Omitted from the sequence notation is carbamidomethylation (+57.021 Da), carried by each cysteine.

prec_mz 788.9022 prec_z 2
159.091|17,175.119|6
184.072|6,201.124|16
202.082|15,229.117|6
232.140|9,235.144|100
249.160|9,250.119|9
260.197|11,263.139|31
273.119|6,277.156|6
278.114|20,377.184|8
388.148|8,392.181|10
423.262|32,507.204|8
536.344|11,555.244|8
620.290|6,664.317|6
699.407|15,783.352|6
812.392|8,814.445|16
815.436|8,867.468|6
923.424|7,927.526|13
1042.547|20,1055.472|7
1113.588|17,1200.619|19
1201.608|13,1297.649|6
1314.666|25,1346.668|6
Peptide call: VYNSADIDYIYIK 0.99
Modifications: none; Elemental formula: C74H109N15O23; Intensity explained: 80%; Cleavages seen: 10 of 12; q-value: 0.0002; Observed mass: 1575.790 Da; Stretches of unproven order: V1-Y2, I12-K13
Fragment matches: y2 (260.197), y3 (423.262), y4 (536.344), y5 (699.407), y6 (814.445), y7 (927.526), y8 (1042.547), y9 (1113.588), y10 (1200.619), y11 (1314.666), b2 (263.139), b3 (377.184), y11-NH3 (1297.649), a2 (235.144), int. NS-H2O (184.072), int. DI-CO (201.124), int. NS (202.082), int. DI (229.117), int. YI-CO (249.160), int. YN-CO (250.119), int. NSA (273.119), int. YI (277.156), int. YN (278.114), int. NSAD (388.148), int. IDY (392.181), int. DYIY (555.244)

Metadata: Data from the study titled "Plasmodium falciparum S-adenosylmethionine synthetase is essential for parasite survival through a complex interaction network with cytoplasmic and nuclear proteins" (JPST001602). The digest was prepared with trypsin. MS2 fragmentation method: HCD.